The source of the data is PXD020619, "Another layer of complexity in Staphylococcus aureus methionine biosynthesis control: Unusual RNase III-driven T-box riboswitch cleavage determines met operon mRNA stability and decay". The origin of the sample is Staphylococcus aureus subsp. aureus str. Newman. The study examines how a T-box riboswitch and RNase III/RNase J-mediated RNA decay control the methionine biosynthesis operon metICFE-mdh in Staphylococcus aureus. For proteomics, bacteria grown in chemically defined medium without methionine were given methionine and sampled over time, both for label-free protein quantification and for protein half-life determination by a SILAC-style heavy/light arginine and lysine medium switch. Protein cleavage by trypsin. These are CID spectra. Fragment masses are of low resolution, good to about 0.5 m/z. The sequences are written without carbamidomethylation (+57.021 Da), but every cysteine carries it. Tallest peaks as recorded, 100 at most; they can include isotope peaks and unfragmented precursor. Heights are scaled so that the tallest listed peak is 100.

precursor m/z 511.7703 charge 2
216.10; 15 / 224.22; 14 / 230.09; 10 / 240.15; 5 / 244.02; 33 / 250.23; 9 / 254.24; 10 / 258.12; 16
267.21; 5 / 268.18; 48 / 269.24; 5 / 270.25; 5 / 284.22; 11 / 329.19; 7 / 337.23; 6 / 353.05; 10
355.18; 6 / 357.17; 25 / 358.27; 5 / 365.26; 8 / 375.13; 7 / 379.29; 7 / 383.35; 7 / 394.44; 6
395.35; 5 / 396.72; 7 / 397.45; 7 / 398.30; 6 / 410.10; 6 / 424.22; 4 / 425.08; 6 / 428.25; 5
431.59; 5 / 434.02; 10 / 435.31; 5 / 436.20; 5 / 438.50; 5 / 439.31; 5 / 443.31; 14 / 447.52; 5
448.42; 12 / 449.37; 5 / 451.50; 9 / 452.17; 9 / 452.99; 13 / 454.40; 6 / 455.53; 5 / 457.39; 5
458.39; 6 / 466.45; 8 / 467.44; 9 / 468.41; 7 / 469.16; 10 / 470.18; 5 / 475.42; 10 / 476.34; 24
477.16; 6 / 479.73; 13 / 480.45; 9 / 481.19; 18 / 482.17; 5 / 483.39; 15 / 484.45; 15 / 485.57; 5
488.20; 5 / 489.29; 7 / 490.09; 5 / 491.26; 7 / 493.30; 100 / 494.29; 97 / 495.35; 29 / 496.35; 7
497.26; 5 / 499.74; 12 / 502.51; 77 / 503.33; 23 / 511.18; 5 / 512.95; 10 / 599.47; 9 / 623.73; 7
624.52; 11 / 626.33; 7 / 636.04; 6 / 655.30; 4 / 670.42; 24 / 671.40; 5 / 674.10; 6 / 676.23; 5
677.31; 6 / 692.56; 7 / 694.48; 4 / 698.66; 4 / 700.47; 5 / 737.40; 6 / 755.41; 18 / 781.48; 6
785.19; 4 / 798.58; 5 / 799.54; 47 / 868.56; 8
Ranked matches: {"SK[Label:13C(6)15N(2)]EASDEIK[Label:13C(6)15N(2)]": 0.99}
Formula: C29[13C]12H71N7[15N]4O18
Calculated monoisotopic mass: 1021.5263 Da
Error: -0.2 ppm
Share of listed intensity explained: 32%
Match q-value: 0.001
From protein: Arginine repressor (argR, A6QH66)
Protein positions: 135-143
Organism: Staphylococcus aureus
Neutral mass: 1021.526 Da
Order not shown by the fragments: S1-K2, S5-D6
Peak identities: b5-H2O 493.30, precursor-H2O++ 502.51, y2 268.18, y7 799.54, y6 670.42, b7 755.41, b2 224.22, y2-H2O 250.23, y5 599.47, b8 868.56, y3-H2O 379.29, b6 626.33, b7-H2O 737.40, y7-H2O 781.48, y6 13C 671.40, b4 424.22